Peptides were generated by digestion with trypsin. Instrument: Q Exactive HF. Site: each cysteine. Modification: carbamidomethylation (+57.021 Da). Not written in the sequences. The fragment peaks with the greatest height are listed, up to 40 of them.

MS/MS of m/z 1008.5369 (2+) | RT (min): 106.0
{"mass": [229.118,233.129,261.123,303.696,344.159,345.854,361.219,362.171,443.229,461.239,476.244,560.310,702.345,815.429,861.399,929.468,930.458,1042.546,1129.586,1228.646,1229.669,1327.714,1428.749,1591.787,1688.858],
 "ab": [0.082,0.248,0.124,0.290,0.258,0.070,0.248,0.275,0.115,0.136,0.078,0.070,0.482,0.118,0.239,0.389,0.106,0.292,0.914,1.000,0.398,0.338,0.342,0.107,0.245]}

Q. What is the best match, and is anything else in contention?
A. IDVPYTVVSINLPEDSVR (99%)

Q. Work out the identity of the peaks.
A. 1228.65 (y(11)) | 1129.59 (y(10)) | 702.35 (y(6)) | 929.47 (y(8)) | 1428.75 (y(13)) | 1327.71 (y(12)) | 1042.55 (y(9)) | 362.17 (internal PYT) | 344.16 (internal PYT-H2O) | 233.13 (internal PY-CO) | 361.22 (y(3)) | 1688.86 (y(15)) | 461.24 (internal VPYT) | 261.12 (internal PY) | 815.43 (y(7)) | 229.12 (b(2)) | 476.24 (y(4)) | 560.31 (internal PYTVV)

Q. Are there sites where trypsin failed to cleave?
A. Missed sites: 0.